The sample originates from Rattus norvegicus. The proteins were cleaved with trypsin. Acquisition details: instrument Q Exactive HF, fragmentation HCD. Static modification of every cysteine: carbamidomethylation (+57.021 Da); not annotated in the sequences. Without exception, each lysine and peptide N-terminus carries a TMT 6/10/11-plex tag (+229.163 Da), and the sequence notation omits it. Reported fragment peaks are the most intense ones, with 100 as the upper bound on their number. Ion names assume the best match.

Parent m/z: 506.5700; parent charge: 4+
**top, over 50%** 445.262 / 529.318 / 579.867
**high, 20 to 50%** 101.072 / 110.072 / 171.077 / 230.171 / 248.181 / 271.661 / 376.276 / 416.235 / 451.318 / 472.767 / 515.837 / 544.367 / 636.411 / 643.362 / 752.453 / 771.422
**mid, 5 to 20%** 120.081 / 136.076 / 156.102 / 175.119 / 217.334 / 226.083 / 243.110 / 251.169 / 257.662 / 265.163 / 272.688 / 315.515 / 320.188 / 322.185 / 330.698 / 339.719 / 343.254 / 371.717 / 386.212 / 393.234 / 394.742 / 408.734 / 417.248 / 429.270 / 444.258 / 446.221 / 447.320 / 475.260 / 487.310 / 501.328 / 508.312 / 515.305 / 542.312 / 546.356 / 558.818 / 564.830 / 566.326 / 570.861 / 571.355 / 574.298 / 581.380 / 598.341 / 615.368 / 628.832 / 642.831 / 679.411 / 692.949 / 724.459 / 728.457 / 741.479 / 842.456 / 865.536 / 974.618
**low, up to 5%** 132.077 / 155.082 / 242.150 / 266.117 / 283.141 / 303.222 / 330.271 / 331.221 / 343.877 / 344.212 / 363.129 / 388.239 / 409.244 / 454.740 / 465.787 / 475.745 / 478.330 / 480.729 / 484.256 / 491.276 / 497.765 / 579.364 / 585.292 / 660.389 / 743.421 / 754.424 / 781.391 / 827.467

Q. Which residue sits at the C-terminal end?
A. Lysine [K].

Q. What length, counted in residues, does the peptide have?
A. It contains 12 residues.

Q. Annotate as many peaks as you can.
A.
101.072	Q immonium
230.171	whole tag
272.688	y3 2+
303.222	a1
331.221	b1
376.276	y1
445.262	b2
451.318	y4 2+
515.837	y5 2+
542.312	b3
544.367	y3
570.861	y6-H2O 2+
571.355	y6-NH3 2+
579.867	y6 2+
615.368	internal-QEK
636.411	y7 2+
692.949	y8 2+
724.459	a5
728.457	internal-IQEK
741.479	y9 2+
752.453	b5
865.536	b6

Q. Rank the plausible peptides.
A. TNPPLIQEKPAK
How sure: firm, 99%

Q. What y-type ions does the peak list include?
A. y1, y3, y4, y5, y6, y7, y8 and y9.

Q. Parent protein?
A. Eukaryotic translation initiation factor 4 gamma 2 (Eif4g2, A0ABZ3NNC4), residues 520 to 531 (shared; other genes: 2).